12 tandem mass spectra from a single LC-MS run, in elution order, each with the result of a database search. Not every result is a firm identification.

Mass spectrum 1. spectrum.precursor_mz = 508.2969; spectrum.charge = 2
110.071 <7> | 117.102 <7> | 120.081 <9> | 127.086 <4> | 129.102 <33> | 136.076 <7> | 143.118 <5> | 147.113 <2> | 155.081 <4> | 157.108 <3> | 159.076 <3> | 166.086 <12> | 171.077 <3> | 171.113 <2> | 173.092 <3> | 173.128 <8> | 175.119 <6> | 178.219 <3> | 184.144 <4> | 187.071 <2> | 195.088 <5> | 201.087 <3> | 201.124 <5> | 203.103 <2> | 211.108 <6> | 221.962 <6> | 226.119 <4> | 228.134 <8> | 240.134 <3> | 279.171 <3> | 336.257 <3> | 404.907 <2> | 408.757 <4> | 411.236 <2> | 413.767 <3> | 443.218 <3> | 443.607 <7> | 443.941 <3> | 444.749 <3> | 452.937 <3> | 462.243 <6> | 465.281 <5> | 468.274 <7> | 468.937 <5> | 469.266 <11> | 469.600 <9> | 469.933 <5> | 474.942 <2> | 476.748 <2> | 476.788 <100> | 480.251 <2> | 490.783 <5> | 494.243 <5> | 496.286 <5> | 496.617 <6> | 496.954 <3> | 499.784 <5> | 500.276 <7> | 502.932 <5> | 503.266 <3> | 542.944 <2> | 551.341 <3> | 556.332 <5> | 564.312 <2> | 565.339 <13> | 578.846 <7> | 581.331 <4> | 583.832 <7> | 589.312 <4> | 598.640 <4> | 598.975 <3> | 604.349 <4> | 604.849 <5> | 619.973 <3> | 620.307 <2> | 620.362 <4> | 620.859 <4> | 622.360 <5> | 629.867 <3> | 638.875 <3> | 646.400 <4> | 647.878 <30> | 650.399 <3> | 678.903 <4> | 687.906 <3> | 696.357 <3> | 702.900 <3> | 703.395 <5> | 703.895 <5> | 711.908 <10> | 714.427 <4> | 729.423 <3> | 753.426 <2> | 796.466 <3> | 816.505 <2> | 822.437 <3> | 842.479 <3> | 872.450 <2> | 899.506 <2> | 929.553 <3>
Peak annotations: no assignments
ID: none found

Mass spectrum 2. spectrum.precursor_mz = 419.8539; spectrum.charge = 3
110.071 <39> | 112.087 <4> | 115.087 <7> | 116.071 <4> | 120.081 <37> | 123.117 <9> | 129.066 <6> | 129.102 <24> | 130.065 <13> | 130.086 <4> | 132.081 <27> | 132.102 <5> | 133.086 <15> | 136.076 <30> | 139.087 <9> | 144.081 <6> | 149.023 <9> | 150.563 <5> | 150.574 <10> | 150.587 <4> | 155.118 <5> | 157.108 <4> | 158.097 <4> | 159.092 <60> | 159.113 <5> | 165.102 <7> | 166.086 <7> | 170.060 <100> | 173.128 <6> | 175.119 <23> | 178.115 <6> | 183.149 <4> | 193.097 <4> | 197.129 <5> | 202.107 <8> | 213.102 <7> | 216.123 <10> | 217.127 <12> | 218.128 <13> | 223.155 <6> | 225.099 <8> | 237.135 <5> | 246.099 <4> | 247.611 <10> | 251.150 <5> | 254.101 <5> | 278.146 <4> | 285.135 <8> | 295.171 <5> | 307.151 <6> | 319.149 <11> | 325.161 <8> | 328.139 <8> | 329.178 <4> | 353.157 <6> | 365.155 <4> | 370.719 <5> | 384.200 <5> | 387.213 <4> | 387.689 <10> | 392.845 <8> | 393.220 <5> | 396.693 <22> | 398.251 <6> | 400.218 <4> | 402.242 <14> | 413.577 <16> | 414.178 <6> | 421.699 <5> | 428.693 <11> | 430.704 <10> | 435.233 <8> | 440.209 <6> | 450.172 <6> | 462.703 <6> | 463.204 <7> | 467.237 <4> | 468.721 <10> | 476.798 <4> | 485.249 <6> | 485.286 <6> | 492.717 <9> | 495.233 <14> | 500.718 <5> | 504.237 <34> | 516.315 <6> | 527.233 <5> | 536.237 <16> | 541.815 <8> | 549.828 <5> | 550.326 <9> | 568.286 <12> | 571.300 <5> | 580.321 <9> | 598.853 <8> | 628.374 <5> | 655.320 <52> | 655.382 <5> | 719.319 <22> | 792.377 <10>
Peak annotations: [(166.086, "y1 +F"), (485.249, "y3 +RY"), (719.319, "y5 +SM(ox)"), (428.693, "y6++ +H"), (500.718, "y8++ +GS"), (536.237, "y9++ +A"), (467.237, "y3-H2O"), (568.286, "y4-CH4SO"), (655.320, "y5-CH4SO"), (792.377, "y6-CH4SO"), (396.693, "y6-CH4SO++"), (463.204, "y7-H2O++"), (468.721, "y8-CH4SO++"), (504.237, "y9-CH4SO++"), (527.233, "y9-H2O++"), (414.178, "precursor-NH3+++"), (353.157, "int AGSH"), (110.071, "immonium H"), (112.087, "immonium R-NH3"), (120.081, "immonium F"), (136.076, "immonium Y"), (159.092, "immonium W")]
ID: WAGSHSM(ox)RYF (95%)

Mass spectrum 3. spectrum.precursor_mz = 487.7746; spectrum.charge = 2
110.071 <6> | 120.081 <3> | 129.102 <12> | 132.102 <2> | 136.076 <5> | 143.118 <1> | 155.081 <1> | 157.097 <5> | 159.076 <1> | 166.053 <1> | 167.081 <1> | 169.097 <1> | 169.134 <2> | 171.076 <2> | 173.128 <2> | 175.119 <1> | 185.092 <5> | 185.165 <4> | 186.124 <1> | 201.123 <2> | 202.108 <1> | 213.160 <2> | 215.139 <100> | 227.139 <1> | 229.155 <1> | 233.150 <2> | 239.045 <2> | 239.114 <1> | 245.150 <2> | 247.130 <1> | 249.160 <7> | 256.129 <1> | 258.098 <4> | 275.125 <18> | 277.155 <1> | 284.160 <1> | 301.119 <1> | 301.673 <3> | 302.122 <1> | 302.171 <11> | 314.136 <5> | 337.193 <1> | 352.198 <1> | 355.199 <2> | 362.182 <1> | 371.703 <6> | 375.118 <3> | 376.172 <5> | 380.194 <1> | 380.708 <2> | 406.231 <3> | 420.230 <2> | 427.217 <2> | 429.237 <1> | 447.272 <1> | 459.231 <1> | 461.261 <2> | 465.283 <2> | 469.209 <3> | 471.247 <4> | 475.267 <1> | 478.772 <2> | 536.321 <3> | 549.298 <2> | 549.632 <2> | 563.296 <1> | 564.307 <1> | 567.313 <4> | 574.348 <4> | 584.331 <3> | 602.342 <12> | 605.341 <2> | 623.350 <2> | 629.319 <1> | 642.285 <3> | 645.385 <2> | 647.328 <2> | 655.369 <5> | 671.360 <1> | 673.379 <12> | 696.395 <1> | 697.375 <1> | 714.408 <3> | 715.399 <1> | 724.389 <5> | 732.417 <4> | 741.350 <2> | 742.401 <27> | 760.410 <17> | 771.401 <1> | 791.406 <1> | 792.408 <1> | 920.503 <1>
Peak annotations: [(215.139, "y2 +PV"), (302.171, "y3 +S"), (275.125, "b2 +HH"), (376.172, "b3 +T"), (602.342, "b5 +LL"), (301.673, "b5++"), (673.379, "b6 +A"), (337.193, "b6++"), (760.410, "b7 +S"), (380.708, "b7++"), (429.237, "b8++ +P"), (284.160, "y3-H2O"), (355.199, "y4-H2O"), (471.247, "b4-H2O"), (584.331, "b5-H2O"), (655.369, "b6-H2O"), (742.401, "b7-H2O"), (371.703, "b7-H2O++"), (420.230, "b8-H2O++"), (247.130, "a2"), (574.348, "a5"), (645.385, "a6"), (732.417, "a7"), (478.772, "precursor-H2O++"), (157.097, "int SP-CO"), (159.076, "int AS"), (167.081, "int SP-H2O"), (185.092, "int SP"), (239.114, "int HT"), (256.129, "int ASP"), (352.198, "int HTL"), (465.283, "int HTLL"), (110.071, "immonium H")]
ID: HHTLLASPV (90%)

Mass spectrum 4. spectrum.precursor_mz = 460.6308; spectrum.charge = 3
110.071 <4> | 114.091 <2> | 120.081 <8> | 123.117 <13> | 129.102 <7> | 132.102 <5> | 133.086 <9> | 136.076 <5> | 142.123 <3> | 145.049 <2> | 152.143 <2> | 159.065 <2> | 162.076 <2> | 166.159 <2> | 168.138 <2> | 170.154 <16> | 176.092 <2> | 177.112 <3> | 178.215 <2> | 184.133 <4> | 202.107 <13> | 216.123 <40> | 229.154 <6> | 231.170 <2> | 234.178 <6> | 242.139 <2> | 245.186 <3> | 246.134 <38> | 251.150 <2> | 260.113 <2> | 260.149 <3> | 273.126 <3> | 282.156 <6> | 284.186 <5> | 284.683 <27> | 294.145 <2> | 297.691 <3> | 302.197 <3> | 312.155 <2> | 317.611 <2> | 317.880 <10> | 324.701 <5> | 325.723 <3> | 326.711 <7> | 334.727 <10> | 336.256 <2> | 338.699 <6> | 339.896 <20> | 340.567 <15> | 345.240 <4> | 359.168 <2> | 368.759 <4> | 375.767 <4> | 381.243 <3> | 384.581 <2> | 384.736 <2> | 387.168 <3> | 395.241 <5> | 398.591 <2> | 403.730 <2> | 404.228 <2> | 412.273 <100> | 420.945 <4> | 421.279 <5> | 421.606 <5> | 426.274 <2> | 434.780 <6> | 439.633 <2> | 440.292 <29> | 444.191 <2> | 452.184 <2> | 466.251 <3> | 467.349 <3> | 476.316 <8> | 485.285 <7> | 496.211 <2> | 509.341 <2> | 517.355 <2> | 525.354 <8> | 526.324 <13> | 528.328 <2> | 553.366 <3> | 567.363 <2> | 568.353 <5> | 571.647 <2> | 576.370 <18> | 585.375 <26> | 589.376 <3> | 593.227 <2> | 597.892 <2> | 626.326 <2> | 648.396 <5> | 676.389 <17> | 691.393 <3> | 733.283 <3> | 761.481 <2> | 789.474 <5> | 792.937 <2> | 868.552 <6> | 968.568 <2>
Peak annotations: no assignments
ID: not identified

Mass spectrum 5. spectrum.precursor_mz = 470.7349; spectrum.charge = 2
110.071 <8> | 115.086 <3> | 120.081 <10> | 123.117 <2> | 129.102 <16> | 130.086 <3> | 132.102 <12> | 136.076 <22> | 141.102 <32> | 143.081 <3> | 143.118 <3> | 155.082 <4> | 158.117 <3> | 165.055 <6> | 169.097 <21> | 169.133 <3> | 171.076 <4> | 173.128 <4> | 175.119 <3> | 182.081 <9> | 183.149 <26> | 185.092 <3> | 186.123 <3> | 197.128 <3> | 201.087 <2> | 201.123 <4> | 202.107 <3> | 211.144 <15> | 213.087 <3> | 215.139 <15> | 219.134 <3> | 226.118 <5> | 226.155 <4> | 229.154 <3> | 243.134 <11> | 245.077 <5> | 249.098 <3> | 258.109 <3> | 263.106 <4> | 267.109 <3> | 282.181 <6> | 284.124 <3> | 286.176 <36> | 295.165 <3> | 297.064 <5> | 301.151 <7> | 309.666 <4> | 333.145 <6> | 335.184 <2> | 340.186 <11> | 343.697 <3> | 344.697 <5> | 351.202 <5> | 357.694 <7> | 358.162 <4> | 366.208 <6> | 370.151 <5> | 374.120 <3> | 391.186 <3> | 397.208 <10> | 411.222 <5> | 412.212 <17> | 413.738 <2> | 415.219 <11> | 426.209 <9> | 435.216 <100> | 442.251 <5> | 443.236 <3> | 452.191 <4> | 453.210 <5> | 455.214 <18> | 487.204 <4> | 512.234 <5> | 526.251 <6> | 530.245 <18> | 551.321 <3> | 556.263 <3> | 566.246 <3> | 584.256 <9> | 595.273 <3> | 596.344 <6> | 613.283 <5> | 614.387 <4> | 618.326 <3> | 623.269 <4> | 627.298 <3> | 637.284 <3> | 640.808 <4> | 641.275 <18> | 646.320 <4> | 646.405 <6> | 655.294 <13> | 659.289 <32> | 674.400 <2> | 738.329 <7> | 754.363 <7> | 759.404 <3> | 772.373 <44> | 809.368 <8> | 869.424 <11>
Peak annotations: [(132.102, "y1 +L"), (415.219, "y4 +PDA"), (530.245, "y5 +D"), (243.134, "b2 +EL"), (340.186, "b3 +P"), (411.222, "b4 +A"), (526.251, "b5 +D"), (738.329, "b7 +PD"), (809.368, "b8 +A"), (397.208, "y4-H2O"), (512.234, "y5-H2O"), (215.139, "a2")]
ID: ELPADPDAL (85%)

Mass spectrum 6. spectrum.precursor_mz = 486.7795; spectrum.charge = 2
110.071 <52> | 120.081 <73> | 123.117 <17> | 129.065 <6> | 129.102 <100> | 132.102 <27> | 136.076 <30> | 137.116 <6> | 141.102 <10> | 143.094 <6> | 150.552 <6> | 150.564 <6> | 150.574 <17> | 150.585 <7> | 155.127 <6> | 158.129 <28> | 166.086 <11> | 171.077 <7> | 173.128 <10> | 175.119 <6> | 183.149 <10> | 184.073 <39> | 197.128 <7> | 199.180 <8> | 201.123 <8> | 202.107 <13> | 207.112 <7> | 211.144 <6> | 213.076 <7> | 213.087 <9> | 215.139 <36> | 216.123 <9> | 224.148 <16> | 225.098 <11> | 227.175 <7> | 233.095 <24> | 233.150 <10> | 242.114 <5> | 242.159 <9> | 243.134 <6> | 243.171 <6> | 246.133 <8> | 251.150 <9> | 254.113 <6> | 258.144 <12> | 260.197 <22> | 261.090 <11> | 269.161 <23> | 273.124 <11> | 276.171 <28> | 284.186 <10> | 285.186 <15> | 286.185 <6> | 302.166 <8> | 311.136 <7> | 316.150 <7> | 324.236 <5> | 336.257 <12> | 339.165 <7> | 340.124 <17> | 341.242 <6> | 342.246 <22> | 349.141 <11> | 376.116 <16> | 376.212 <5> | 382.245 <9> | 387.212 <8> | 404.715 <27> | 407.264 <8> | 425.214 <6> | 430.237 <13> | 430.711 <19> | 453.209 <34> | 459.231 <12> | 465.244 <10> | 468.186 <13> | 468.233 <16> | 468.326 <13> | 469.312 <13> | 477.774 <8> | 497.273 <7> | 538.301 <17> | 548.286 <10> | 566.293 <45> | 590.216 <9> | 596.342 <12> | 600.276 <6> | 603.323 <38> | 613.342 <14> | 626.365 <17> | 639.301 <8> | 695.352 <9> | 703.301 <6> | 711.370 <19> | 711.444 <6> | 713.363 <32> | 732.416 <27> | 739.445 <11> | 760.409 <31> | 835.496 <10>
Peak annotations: [(132.102, "y1 +L"), (260.197, "y2 +K"), (407.264, "y3 +F"), (835.496, "y7"), (225.098, "b2 +HS"), (340.124, "b3 +D"), (453.209, "b4 +I"), (566.293, "b5 +I"), (713.363, "b6 +F"), (243.171, "y2-NH3"), (548.286, "b5-H2O"), (695.352, "b6-H2O"), (425.214, "a4"), (538.301, "a5"), (477.774, "precursor-H2O++"), (316.150, "int SDI"), (110.071, "immonium H"), (120.081, "immonium F")]
ID: HSDIIFKL (95%)

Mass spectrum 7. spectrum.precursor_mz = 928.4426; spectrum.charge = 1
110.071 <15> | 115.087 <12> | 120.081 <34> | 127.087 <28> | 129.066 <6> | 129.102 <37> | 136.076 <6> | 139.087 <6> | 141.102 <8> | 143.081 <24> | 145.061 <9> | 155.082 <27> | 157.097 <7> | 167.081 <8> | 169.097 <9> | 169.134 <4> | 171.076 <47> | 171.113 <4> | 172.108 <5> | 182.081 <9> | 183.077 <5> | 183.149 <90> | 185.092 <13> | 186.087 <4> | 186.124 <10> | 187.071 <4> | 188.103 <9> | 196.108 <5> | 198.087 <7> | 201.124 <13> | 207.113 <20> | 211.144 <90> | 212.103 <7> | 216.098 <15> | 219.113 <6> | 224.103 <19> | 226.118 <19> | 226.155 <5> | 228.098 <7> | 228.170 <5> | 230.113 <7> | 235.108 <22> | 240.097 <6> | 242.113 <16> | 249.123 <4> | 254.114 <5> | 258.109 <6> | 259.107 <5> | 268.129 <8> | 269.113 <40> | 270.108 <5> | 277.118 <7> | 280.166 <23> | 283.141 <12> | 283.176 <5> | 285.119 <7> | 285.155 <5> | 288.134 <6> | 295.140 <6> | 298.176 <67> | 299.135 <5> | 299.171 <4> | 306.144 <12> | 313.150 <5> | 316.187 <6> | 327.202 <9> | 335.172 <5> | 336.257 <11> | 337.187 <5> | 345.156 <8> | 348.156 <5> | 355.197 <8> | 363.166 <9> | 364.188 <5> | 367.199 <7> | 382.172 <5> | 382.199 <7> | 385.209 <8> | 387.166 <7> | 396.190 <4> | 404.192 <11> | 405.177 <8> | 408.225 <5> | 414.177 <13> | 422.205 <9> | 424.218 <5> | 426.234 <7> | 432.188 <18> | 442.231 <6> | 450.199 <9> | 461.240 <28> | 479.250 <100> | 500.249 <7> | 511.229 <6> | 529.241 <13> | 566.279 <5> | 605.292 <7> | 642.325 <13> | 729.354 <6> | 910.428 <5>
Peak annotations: [(182.081, "y1 +Y"), (269.113, "y2 +S"), (382.199, "y3 +L"), (479.250, "y4 +P"), (566.279, "y5 +S"), (235.108, "b2 +SF"), (306.144, "b3 +A"), (363.166, "b4 +G"), (450.199, "b5 +S"), (364.188, "y3-H2O"), (461.240, "y4-H2O"), (605.292, "y6-H2O"), (345.156, "b4-H2O"), (432.188, "b5-H2O"), (529.241, "b6-H2O"), (642.325, "b7-H2O"), (729.354, "b8-H2O"), (207.113, "a2"), (335.172, "a4"), (422.205, "a5"), (910.428, "precursor-H2O"), (198.087, "int AGS-H2O"), (216.098, "int AGS"), (224.103, "int GSP-H2O"), (242.113, "int GSP"), (280.166, "int SPL-H2O"), (298.176, "int SPL"), (313.150, "int AGSP"), (355.197, "int GSPL"), (385.209, "int SPLS"), (120.081, "immonium F"), (136.076, "immonium Y")]
ID: SFAGSPLSY (98%)

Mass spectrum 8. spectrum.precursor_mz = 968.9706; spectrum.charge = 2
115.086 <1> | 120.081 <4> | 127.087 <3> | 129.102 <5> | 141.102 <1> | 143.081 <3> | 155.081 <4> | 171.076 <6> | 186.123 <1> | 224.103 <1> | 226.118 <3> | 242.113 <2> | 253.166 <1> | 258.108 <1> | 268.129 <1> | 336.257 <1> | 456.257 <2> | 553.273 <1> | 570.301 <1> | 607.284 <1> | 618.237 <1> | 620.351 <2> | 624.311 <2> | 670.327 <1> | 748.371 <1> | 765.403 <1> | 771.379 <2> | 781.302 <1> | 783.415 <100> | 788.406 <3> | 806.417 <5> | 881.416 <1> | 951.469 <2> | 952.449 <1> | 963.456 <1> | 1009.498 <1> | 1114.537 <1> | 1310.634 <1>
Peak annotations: no assignments
ID: no reliable match

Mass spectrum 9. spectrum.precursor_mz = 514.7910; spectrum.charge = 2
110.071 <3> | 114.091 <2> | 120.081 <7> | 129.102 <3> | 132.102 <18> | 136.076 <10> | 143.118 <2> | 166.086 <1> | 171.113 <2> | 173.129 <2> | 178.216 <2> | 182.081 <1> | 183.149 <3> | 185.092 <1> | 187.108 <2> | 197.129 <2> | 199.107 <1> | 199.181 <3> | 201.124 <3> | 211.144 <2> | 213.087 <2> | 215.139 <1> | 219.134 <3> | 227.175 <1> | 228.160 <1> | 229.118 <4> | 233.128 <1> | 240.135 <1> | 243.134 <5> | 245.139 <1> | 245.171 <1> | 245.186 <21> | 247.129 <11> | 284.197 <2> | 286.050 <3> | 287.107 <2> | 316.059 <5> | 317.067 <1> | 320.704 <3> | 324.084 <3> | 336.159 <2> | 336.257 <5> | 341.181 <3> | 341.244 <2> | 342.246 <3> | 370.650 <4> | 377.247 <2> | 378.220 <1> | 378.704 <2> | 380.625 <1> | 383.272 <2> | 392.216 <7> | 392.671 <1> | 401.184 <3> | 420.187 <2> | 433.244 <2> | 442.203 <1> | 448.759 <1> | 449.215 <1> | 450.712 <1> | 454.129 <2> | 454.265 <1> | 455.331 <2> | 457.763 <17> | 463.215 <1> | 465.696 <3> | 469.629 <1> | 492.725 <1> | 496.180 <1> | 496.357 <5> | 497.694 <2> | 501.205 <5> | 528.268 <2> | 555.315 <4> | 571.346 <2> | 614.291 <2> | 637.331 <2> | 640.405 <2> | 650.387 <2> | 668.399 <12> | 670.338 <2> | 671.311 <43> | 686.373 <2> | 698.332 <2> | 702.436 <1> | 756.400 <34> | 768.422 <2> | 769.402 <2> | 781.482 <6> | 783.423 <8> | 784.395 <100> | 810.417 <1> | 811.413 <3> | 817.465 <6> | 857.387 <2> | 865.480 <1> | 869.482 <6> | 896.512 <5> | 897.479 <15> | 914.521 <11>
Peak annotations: [(132.102, "y1 +L"), (245.186, "y2 +I"), (501.205, "b4"), (614.291, "b5 +I"), (671.311, "b6 +G"), (336.159, "b6++"), (784.395, "b7 +I"), (897.479, "b8 +I"), (114.091, "y1-H2O"), (227.175, "y2-H2O"), (896.512, "y8-H2O"), (448.759, "y8-H2O++"), (756.400, "a7"), (869.482, "a8"), (143.118, "int IG-CO"), (171.113, "int IG"), (201.124, "int DI-CO"), (229.118, "int DI"), (284.197, "int IGI")]
ID: NRDDIGIIL (95%)
Probable second peptide in the scan: LPDKTLIDL, charge 2, m/z 514.31; its peaks: b2 211.144, y2 247.129, b4 454.265, b5 555.315, b6 668.399, y6 702.436, b7 781.482, y7 817.465, y8 914.521

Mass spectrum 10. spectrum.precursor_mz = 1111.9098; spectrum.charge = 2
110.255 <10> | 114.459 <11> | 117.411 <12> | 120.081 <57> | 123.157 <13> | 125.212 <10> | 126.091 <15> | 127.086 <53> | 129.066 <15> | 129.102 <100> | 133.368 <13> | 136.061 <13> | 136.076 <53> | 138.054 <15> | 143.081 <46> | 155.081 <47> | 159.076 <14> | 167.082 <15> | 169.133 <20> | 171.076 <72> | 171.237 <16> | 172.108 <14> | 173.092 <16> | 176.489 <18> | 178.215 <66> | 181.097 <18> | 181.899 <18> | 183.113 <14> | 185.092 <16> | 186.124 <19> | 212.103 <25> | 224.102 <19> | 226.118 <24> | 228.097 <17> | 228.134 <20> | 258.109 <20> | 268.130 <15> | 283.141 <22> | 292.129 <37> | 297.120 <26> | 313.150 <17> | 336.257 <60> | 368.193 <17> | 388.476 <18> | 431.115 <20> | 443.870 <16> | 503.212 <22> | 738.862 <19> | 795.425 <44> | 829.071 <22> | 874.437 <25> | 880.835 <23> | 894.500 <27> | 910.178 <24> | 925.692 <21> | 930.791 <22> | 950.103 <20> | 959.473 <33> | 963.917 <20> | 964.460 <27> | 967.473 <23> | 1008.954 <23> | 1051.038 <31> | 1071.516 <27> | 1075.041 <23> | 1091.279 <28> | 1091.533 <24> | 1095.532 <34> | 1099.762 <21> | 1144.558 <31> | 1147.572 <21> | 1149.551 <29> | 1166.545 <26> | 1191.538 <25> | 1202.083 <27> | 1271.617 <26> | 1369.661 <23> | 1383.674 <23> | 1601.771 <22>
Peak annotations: no assignments
ID: no peptide assigned

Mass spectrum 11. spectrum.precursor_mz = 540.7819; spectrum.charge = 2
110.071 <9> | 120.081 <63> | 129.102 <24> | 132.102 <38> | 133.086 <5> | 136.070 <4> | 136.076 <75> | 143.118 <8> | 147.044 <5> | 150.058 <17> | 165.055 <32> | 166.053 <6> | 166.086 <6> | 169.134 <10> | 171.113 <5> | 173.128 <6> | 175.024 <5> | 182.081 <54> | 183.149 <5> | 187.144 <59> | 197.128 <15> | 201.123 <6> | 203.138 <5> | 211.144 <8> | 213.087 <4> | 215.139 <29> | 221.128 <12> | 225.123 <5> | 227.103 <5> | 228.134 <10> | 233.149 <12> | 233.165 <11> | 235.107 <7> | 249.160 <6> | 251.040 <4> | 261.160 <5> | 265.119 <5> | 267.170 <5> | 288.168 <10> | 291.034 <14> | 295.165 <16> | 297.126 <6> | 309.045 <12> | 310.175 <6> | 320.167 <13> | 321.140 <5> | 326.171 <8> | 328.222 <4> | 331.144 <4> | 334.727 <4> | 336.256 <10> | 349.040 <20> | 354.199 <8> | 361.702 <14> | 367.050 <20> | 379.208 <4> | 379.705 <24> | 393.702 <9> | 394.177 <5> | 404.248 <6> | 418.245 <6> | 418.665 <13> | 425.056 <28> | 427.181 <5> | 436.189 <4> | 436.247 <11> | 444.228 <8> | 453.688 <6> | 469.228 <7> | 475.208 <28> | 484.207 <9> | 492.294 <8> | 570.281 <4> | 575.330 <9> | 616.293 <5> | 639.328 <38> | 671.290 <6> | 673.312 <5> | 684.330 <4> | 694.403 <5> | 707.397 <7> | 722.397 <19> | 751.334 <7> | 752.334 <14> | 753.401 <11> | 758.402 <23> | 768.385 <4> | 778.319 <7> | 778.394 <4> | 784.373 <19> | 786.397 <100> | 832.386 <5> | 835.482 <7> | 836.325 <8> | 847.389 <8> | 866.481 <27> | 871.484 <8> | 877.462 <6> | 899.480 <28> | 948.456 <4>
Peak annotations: no assignments
ID: not identified

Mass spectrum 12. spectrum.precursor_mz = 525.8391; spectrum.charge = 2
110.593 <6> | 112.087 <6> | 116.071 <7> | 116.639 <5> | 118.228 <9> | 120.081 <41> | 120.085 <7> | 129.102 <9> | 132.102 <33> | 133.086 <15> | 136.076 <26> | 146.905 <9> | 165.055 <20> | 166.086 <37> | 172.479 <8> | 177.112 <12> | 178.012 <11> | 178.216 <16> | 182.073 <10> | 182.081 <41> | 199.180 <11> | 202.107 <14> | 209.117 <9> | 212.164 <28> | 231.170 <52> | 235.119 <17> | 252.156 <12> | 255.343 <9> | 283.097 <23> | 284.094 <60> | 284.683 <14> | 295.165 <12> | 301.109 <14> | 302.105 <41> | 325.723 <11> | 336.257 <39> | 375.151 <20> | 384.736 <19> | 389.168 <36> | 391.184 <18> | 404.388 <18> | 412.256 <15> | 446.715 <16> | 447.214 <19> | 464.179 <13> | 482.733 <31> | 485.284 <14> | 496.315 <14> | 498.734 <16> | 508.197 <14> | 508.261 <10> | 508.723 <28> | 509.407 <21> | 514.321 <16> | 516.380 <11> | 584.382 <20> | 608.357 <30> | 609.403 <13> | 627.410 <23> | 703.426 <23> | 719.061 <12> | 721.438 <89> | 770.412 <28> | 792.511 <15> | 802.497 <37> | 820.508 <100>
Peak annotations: [(132.102, "y1 +L"), (231.170, "y2 +V"), (235.119, "b2 +HP"), (608.357, "b5 +IFL"), (721.438, "b6 +L"), (820.508, "b7 +V"), (703.426, "b6-H2O"), (802.497, "b7-H2O"), (792.511, "a7"), (584.382, "int PIFLL"), (120.081, "immonium F")]
ID: HPIFLLVVL (85%)

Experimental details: Sampled organism(s): Homo sapiens. Conditions of this sample: extract: HLA-I bound peptides (immunoprecipitation). There was no protease digestion in this experiment. Fragment spectra were generated by HCD and measured on Orbitrap Fusion Lumos.